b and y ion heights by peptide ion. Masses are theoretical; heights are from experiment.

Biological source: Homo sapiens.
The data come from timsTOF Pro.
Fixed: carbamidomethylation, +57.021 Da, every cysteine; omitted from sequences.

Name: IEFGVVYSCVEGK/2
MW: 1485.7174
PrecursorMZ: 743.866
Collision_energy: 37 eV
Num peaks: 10
243.1339 69 b2
447.2238 84 b4
546.2922 32 b5
592.2759 82 y5
679.3079 56 y6
842.3713 17 y7
941.4397 34 y8
1055.4867 100 b9
1097.5295 27 y10
1244.5980 59 y11

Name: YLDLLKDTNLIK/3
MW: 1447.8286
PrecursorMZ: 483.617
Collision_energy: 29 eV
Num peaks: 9
260.1969 27 y2
416.2504 40 y7^2+
505.2657 5 b4
586.8479 52 y10^2+
588.3715 100 y5
643.3900 50 y11^2+
703.3985 21 y6
831.4935 42 y7
944.5775 45 y8

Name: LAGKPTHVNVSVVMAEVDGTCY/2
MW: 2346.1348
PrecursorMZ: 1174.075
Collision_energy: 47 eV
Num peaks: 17
342.1118 55 y2
370.2449 99 b4
443.1595 73 y3
615.2079 54 y5
705.4042 76 b7
714.2763 100 y6
804.4727 67 b8
843.3189 80 y7
914.3560 42 y8
918.5156 37 b9
1017.5840 63 b10
1045.3965 22 y9
1104.6160 49 b11
1144.4650 39 y10
1203.6844 16 b12
1302.7528 21 b13
1433.7933 39 b14

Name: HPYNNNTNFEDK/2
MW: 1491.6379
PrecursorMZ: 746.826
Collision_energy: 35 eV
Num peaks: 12
235.1190 73 b2
262.1397 73 y2
626.2681 29 b5
740.3110 49 b6
841.3588 100 b7
955.4017 71 b8
981.4272 72 y8
1102.4701 53 b9
1231.5127 70 b10
1258.5334 64 y10
1346.5397 78 b11
1355.5862 63 y11

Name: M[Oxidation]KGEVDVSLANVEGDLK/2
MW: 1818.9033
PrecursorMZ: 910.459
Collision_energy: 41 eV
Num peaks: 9
276.1376 48 b2
432.2453 30 y4
561.2701 24 b5
676.2971 100 b6
774.3992 43 y7
775.3655 38 b7
1045.5524 61 y10
1144.6208 30 y11
1259.6478 46 y12

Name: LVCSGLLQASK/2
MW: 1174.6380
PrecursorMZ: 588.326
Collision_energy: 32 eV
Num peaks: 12
305.1819 9 y3
373.1904 28 b3
433.2405 21 y4
460.2224 23 b4
546.3246 20 y5
630.3279 12 b6
659.4086 20 y6
716.4301 33 y7
803.4622 100 y8
871.4706 22 b8
963.4928 41 y9
1062.5612 17 y10

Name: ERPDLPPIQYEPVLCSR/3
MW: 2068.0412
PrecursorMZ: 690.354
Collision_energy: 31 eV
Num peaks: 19
366.1971 69 y6^2+
403.2138 58 b7^2+
422.1816 40 y3
498.2307 45 b4
523.7851 64 b9^2+
535.2657 13 y4
605.3168 58 b10^2+
611.3148 60 b5
634.3341 27 y5
729.8741 58 y12^2+
731.3868 100 y6
860.4294 64 y7
918.5043 34 b8
1023.4928 47 y8
1046.5629 27 b9
1151.5514 37 y9
1209.6262 26 b10
1264.6354 24 y10
1338.6688 53 b11

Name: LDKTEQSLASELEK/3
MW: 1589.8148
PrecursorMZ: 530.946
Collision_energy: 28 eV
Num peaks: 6
357.2133 100 b3
389.2395 47 y3
605.3141 51 y5
676.3512 50 y6
802.3941 29 b7
876.4673 84 y8